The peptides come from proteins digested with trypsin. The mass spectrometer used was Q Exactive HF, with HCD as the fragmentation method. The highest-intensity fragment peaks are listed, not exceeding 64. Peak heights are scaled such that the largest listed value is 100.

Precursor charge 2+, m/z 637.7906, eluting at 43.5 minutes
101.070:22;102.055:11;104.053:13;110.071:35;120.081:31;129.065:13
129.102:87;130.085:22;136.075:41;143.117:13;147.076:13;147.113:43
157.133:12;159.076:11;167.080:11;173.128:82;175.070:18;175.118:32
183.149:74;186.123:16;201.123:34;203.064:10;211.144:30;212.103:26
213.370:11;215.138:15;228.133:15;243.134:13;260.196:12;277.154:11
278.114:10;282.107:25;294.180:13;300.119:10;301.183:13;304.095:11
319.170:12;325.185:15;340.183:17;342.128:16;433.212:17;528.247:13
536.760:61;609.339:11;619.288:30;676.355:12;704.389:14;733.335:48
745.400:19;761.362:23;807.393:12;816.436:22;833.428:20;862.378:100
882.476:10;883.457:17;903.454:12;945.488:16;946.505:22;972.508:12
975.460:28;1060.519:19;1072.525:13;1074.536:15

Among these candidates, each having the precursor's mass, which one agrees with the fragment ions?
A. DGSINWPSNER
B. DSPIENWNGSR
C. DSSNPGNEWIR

(B)

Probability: 0.99
Ion assignments: 862.378 y7, 536.760 y9++, 733.335 y6, 175.118 y1, 619.288 y5, 975.460 y8, 282.107 b3-H2O, 175.070 a2, 433.212 y4, 340.183 internal PIE, 1072.525 y9, 528.247 y9-NH3++, 319.170 y3, 102.055 imm(E), 203.064 b2, 300.119 b3